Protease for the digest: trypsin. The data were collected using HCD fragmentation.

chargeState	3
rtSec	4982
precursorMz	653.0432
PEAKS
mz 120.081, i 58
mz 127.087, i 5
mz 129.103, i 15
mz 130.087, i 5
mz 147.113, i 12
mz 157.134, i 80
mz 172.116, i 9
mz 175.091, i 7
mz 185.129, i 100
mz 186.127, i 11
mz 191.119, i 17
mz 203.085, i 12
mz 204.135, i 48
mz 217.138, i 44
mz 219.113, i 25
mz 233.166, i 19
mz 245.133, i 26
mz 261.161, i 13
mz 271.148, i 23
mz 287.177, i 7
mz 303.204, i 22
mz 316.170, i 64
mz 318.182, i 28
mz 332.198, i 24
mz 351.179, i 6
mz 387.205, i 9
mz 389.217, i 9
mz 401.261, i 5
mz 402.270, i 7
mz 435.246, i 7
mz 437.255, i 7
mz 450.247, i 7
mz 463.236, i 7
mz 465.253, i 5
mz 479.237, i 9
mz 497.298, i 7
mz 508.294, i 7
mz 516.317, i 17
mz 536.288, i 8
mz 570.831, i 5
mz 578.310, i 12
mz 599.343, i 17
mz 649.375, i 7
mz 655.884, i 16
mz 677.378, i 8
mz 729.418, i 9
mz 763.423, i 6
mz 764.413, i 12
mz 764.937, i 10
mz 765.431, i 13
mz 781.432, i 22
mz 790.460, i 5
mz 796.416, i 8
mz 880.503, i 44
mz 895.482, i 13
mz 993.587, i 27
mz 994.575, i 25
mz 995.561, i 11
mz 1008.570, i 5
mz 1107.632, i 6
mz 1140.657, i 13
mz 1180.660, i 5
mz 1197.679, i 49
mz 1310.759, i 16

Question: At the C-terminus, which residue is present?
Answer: Residue: lysine (K).

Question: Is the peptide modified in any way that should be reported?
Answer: No, there is none to report.

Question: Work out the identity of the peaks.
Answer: Imm-F (120.081); y1-H2O (129.103); y1-NH3 (130.087); y1 (147.113); a2 (157.134); internal AM-CO (175.091); b2 (185.129); internal AF-CO (191.119); internal AM (203.085); y2 (204.135); internal ML-CO (217.138); internal AF (219.113); internal FL-CO (233.166); internal ML (245.133); internal FL (261.161); y3 (303.204); b3 (316.170); internal FLG (318.182); internal LAF (332.198); internal HNV (351.179); internal AMLA (387.205); internal AFLG (389.217); y4 (402.270); internal HNVV (450.247); internal MLAF (463.236); internal FLGF (465.253); internal VQHN (479.237); y9(2+) (497.298); y5 (516.317); y10(2+) (570.831); y11(2+) (599.343); y12(2+) (655.884); y13(2+) (729.418); y7-NH3 (764.413); y14(2+) (764.937); y7 (781.432); y8 (880.503); y9 (993.587); y10 (1140.657); y11-NH3 (1180.660); y11 (1197.679); y12 (1310.759)

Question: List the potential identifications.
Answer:
  LAMLAFLGFIVQHNVVGK - firm